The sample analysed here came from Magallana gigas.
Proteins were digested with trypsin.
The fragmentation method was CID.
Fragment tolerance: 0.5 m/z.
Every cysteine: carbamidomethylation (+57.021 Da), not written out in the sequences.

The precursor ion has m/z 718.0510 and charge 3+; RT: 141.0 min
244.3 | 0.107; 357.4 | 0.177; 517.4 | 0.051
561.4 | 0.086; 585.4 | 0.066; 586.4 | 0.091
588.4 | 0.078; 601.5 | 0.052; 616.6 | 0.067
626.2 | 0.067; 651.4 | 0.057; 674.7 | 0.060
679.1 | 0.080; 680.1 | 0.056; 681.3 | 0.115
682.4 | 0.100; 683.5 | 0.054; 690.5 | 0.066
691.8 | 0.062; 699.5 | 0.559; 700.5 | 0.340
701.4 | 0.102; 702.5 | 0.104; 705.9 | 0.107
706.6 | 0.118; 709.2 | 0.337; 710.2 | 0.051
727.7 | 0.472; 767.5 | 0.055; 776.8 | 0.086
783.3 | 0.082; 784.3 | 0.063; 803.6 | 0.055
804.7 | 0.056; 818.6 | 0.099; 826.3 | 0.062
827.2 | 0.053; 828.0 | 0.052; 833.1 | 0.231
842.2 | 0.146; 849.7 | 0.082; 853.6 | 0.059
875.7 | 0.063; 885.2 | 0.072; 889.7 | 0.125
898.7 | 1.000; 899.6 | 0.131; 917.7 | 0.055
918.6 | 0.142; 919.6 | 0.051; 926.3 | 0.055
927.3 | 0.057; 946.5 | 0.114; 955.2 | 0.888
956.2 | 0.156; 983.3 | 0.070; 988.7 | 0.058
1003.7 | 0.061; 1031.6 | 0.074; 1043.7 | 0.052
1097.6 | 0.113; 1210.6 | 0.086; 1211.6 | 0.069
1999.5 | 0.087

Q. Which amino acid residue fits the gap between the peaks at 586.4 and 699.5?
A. It works out to 113.1, which fits leucine or isoleucine (L/I) (residue mass 113.1).

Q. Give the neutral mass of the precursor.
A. From (m/z − 1.00728) × 3 we get 2151.131 Da.

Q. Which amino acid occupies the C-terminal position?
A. Lysine, symbol K.

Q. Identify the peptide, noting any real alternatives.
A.
1) QIAAAMIPPEVIDDSMILPK (prob. 99%)

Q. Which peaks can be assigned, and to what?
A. y(2) 244.3 | y(3) 357.4 | b(11)^2 561.4 | b(6) 586.4 | y(5) 601.5 | y(12)^2 679.1 | b(7) 699.5 | y(13)^2 727.7 | b(15)-18^2 767.5 | b(15)^2 776.8 | y(7) 803.6 | b(16)-18^2 833.1 | b(16)^2 842.2 | y(15)^2 849.7 | y(16)^2 885.2 | b(17)-18^2 889.7 | b(17)^2 898.7 | y(8) 918.6 | y(8) iso1 919.6 | b(18)^2 955.2 | y(9) 1031.6

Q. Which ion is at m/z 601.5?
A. The peak at m/z 601.5 is y(5): the last 5 residues (MILPK), charge 1+.

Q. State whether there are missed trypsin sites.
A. Count: 0.

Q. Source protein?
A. NADH dehydrogenase [ubiquinone] 1 alpha subcomplex assembly factor 3 (A0A8W8HVX4), residues 154 to 173.